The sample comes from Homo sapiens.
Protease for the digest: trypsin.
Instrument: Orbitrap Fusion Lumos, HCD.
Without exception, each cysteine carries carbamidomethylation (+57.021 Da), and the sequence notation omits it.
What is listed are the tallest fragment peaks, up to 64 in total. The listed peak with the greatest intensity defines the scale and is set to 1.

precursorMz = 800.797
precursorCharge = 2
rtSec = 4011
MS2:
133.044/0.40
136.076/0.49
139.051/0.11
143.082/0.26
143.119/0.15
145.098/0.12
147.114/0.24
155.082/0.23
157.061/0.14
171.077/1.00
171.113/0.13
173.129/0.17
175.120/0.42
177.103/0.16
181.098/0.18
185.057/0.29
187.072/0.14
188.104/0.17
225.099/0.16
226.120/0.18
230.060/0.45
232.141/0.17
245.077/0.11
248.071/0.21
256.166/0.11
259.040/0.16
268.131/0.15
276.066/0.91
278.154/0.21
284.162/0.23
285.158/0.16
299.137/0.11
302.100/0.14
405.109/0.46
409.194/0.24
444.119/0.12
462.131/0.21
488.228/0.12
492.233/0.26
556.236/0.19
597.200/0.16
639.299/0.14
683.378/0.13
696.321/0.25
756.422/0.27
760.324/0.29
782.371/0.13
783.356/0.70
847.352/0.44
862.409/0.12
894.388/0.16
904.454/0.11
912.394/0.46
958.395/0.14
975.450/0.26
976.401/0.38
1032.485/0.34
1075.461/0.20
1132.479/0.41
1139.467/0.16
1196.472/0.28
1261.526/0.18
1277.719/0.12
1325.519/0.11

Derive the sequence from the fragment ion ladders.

The 2+ precursor ion, m/z 800.797, has neutral mass 1599.579 Da.

Stepping through the y ions from the C-terminus, beginning from water plus a proton (19.018):
y1 147.114: +128.096 = K
y2 278.154: +131.040 = M
y3 409.194: +131.040 = M
y4 556.236: +147.042 = M(+15.99)
y6 760.324: +204.088 = possibly F + G
y7 847.352: +87.028 = S
y8 976.401: +129.049 = E
y9 1139.467: +163.066 = Y
y10 1196.472: +57.005 = G
y11 1325.519: +129.047 = E
Step from the final y ion to the whole peptide (MH+): 275.07 = possibly C(+57.02) + D

The b-ion series, read from the N-terminus, with a start of 1.007 (one proton):
b2 276.066: +275.059 = possibly C(+57.02) + D
b3 405.109: +129.043 = E
b4 462.131: +57.022 = G

That gives [275.059]EGYES[204.088]M[Oxidation]MMK; these steps do not settle the rest.

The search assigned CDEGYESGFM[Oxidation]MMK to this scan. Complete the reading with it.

275.059: C[Carbamidomethyl]D, 275.058 by calculation
204.088: GF, 204.090 by calculation
The peptide's calculated mass is 1599.571 Da.

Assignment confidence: highly likely
Other contenders: CDEGYESGFMM[Oxidation]MK (less likely)
Fragment matches (top candidate):
133.044 → a1
136.076 → Y immonium
147.114 → y1
248.071 → a2
276.066 → b2
278.154 → y2
302.100 → int. DEG
405.109 → b3
409.194 → y3
444.119 → b4-H2O
462.131 → b4
492.233 → y4-CH4SO
556.236 → y4
639.299 → y5-CH4SO
696.321 → y6-CH4SO
760.324 → y6
783.356 → y7-CH4SO
847.352 → y7
912.394 → y8-CH4SO
958.395 → y8-H2O
976.401 → y8
1075.461 → y9-CH4SO
1132.479 → y10-CH4SO
1139.467 → y9
1196.472 → y10
1261.526 → y11-CH4SO
1325.519 → y11